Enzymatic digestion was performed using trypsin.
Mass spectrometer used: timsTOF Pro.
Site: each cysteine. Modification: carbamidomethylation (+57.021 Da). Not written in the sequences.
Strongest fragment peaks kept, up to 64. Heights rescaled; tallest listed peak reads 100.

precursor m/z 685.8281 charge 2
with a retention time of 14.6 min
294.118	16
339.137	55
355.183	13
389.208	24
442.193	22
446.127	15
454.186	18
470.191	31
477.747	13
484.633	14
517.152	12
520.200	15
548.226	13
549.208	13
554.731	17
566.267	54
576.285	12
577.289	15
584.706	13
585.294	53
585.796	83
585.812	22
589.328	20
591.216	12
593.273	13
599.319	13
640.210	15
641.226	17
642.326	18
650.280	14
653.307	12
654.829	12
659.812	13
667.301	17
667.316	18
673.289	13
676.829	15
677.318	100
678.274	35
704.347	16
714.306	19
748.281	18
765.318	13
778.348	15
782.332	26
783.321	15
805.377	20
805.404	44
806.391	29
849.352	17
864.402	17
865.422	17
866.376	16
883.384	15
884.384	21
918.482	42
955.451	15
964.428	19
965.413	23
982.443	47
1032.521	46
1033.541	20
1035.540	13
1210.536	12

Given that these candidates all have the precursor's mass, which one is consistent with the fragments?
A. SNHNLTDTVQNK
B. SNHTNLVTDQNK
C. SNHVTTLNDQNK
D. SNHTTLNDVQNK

It is A, SNHNLTDTVQNK. Totals of matched b and y ions: 15 for A, 8 for B, 6 for C and 8 for D.

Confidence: 0.99
Peaks accounted for: 677.318 -> p-17^2+ | 339.137 -> b3 | 566.267 -> b5 | 585.294 -> y10^2+ | 982.443 -> b9 | 1032.521 -> y9 | 805.404 -> y7 | 918.482 -> y8 | 782.332 -> b7 | 389.208 -> y3 | 965.413 -> b9-17 | 442.193 -> b8^2+ | 589.328 -> y5 | 964.428 -> b9-18 | 642.326 -> y11^2+ | 667.316 -> b6 | 704.347 -> y6 | 866.376 -> b8-17 | 883.384 -> b8 | 676.829 -> p-18^2+ | 650.280 -> b6-17 | 765.318 -> b7-17 | 576.285 -> y10-18^2+